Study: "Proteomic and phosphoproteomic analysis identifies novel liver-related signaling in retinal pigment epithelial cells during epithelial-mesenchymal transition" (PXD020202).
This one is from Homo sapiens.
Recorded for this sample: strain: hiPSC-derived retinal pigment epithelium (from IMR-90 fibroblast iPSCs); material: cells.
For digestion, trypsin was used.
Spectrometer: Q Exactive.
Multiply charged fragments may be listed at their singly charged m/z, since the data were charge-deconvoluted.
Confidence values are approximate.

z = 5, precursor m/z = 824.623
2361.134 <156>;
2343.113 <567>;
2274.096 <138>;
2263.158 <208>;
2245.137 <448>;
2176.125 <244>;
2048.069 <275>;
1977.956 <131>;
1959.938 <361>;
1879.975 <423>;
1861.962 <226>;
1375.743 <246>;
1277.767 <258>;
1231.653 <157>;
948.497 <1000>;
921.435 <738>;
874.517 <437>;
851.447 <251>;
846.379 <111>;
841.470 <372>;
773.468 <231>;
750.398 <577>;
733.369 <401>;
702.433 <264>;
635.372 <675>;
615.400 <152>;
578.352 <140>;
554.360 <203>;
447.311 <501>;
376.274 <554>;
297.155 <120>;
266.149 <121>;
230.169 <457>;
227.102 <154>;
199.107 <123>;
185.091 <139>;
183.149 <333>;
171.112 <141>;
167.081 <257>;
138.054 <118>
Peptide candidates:
  (+229.16)-RVS(+79.97)GPDPK(+229.16)PGSNC(+57.02)SPAQSVLSEVPSVPTN(+0.98)GMAK(+229.16), 90%
Modifications: a TMT 6/10/11-plex tag on the N-terminus, phosphorylation on S3, a TMT 6/10/11-plex tag on K8, carbamidomethylation on C13, deamidation on N29 and a TMT 6/10/11-plex tag on K33 | Intensity explained: 76% | Bond coverage: 13 of 32 | Source protein: Ubiquitin-like modifier-activating enzyme 1 (UBA1, P22314) | Protein positions: 11-43 | Species: Homo sapiens | Neutral mass: 4118.079 Da | Order taken from the database: R1-D6, P7-K8, P9-S14, P15-Q17, V19-V23, P24-V26
Fragment assignments:
  948.497 y7
  921.435 b6
  635.372 y4
  750.398 y5
  2343.113 b18-H2O
  376.274 y1
  447.311 y2
  230.169 intact tag
  1879.975 b14-H3PO4
  733.369 y5-NH3
  1959.938 b14-H2O
  2048.069 b16-H3PO4
  1277.767 b8-H3PO4
  167.081 int SP-H2O
  851.447 y6
  1375.743 b8
  2176.125 b17-H3PO4
  2263.158 b18-H3PO4
  554.360 b3-H3PO4
  1231.653 y10
  2361.134 b18
  171.112 int PT-CO
  578.352 y3
  185.091 int SP
  2274.096 b17
  1977.956 b14
  199.107 int PT
  297.155 int PAQ